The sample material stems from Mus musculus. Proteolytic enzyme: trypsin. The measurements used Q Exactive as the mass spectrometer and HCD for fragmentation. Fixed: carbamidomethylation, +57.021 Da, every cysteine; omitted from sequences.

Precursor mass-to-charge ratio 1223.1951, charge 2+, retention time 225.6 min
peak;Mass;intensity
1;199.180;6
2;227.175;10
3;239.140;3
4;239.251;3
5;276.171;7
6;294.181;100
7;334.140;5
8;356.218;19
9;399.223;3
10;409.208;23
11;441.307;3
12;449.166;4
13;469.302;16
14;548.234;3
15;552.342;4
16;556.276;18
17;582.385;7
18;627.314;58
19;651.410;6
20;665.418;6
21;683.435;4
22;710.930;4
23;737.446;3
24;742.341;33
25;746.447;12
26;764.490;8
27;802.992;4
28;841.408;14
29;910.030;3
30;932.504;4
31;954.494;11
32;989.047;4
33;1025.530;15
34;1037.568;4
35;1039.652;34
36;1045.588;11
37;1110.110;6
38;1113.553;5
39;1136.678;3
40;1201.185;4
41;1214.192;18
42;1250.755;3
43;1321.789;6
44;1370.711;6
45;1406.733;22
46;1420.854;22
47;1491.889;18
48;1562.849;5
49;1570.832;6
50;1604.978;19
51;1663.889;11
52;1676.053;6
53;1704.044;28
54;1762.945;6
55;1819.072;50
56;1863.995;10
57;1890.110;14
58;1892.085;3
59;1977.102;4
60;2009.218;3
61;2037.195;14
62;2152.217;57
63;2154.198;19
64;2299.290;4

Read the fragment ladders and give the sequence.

The neutral mass is 2444.376 Da for the 2+ precursor at m/z 1223.1951.

y ladder (C-terminus first), start = water + proton (19.018):
y2 294.181: +275.163 = a gap that could be F + K
y3 409.208: +115.027 = D
y4 556.276: +147.068 = F
y5 627.314: +71.038 = A
y6 742.341: +115.027 = D
y7 841.408: +99.067 = V
y8 954.494: +113.086 = L/I
y9 1025.530: +71.036 = A
y? 1406.733: +381.203 = an unresolved gap
y? 1562.849: +156.116 = R
y? 1663.889: +101.040 = T
y? 1762.945: +99.056 = V
y? 1863.995: +101.050 = T
Remainder from the last y ion to MH+: 581.39 = an unresolved gap

From a start of one proton (1.007), the b ions read from the N-terminal end:
b2 227.175: +226.168 = a gap consistent with L/I + L/I
b3 356.218: +129.043 = E
b4 469.302: +113.084 = L/I
b5 582.385: +113.083 = L/I
b6 683.435: +101.050 = T
b? 1039.652: +356.217 = an unresolved gap
b? 1250.755: +211.103 = a gap that could be N + P
b? 1321.789: +71.034 = A
b? 1420.854: +99.065 = V
b? 1491.889: +71.035 = A
b? 1604.978: +113.089 = L/I
b? 1704.044: +99.066 = V
b? 1819.072: +115.028 = D
b? 1890.110: +71.038 = A
b? 2152.217: +262.107 = a gap that could be D + F
b? 2299.290: +147.073 = F
MH+ less water exceeds the last b ion by 128.08, corresponding to K

Reading, N- to C-terminus: <226.168>ELLTVTR<211.103>AVALVDAFDFK (unresolved stretches are given as masses). Mass does not tell L from I, so L stands for either.

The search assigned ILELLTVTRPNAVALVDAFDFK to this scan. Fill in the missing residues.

- IL: calculated 226.168, observed 226.168
- PN: calculated 211.096, observed 211.103
Its calculated mass is 2444.368 Da, and the precursor gives 2444.376.

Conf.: 0.99
Fragment ions: 294.181 is y2, 409.208 is y3, 556.276 is y4, 627.314 is y5, 742.341 is y6, 841.408 is y7, 954.494 is y8, 1025.530 is y9, 1406.733 is y13, 1562.849 is y14, 1663.889 is y15, 1762.945 is y16, 1863.995 is y17, 932.504 is y17++, 989.047 is y18++, 1045.588 is y19++, 1110.110 is y20++, 227.175 is b2, 356.218 is b3, 469.302 is b4, 582.385 is b5, 683.435 is b6, 1039.652 is b9, 1250.755 is b11, 1321.789 is b12, 1420.854 is b13, 710.930 is b13++, 1491.889 is b14, 746.447 is b14++, 1604.978 is b15, 802.992 is b15++, 1704.044 is b16, 1819.072 is b17, 1890.110 is b18, 2152.217 is b20, 2299.290 is b21, 276.171 is y2-H2O, 665.418 is b6-H2O, 764.490 is b7-H2O, 737.446 is b14-H2O++, 199.180 is a2, 441.307 is a4, 1676.053 is a16, 1214.192 is parent-H2O++, 334.140 is internal-DAF, 399.223 is internal-ALVD, 449.166 is internal-DAFD